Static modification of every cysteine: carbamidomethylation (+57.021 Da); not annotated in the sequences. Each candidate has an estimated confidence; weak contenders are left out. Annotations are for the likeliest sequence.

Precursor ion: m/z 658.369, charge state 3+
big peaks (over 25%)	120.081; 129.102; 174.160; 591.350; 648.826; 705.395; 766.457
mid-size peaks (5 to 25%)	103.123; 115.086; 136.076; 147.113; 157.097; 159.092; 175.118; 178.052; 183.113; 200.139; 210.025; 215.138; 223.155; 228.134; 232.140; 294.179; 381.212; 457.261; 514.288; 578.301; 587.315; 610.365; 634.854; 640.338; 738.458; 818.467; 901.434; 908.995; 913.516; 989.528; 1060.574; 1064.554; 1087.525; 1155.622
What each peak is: y1 (147.113); y2 (294.179); y3 (381.212); y5 (591.350); y6 (705.395); y7 (818.467); y9 (989.528); y10 (1060.574); y17²⁺ (908.995); b2 (157.097); b8 (766.457); b9 (913.516); b9²⁺ (457.261); b12 (1155.622); b13²⁺ (634.854); a2 (129.102); a8 (738.458); internal NL-CO (200.139); internal NL (228.134); immonium F (120.081)
Rank 1: GVVSRPAVFAGNLNPISFK
Conf.: very strong, 99%
Chemical formula: C91H145N25O24; Theoretical neutral mass: 1972.0894 Da; Explained intensity: 64%; Backbone bonds with an ion: 10 of 18; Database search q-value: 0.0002; Source protein: Alveolin domain containing intermediate filament IMC10 (BN1205_025290, B6KJB9); Residues: 428-446; Organism: Toxoplasma gondii; Precursor neutral mass: 1972.085 Da; Residues whose order the peaks leave open: G1-V2, V3-V8, G11-N12, P15-I16

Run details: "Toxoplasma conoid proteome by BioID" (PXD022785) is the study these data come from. The sample originates from Toxoplasma gondii RH. Sample details: strain: RH Δku80 TATi; material: tachyzoites; treatment: biotin; dose: 150 µM; time: 24 h; medium: ED1 medium in human foreskin fibroblasts; extract: streptavidin pulldown. The proteins underwent trypsin digestion. Acquisition was done on Q Exactive.